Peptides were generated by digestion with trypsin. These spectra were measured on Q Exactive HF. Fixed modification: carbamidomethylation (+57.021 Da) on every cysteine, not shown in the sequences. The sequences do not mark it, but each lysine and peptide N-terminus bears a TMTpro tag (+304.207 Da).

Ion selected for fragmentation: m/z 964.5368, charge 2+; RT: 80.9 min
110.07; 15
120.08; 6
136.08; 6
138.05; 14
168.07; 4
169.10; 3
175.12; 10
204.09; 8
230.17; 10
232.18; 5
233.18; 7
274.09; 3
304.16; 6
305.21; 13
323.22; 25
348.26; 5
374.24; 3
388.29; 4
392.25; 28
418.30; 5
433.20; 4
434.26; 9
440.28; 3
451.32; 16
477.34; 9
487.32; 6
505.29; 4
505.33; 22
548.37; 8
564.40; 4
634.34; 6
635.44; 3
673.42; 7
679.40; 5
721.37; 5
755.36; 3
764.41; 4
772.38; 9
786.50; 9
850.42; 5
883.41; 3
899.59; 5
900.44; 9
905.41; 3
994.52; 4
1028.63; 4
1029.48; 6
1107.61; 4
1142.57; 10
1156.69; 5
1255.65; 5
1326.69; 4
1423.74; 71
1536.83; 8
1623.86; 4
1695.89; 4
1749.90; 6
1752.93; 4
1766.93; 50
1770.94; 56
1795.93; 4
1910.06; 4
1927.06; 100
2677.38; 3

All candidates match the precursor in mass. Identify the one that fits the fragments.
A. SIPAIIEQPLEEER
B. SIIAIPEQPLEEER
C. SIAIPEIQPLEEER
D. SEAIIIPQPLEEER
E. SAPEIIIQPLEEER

SIPAIIEQPLEEER, candidate A. Tally of matched b and y ions: 18 for A, 13 for B, 13 for C, 9 for D and 9 for E.

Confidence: 99%
Labelled peaks:
175.12: y1
304.16: y2
433.20: y3
772.38: y6
900.44: y7
1029.48: y8
1142.57: y9
1255.65: y10
1326.69: y11
1423.74: y12
1536.83: y13
392.25: b1
505.33: b2
673.42: b4
786.50: b5
899.59: b6
1028.63: b7
1156.69: b8
755.36: y6-NH3
883.41: y7-NH3
487.32: b2-H2O
477.34: a2
305.21: intact tag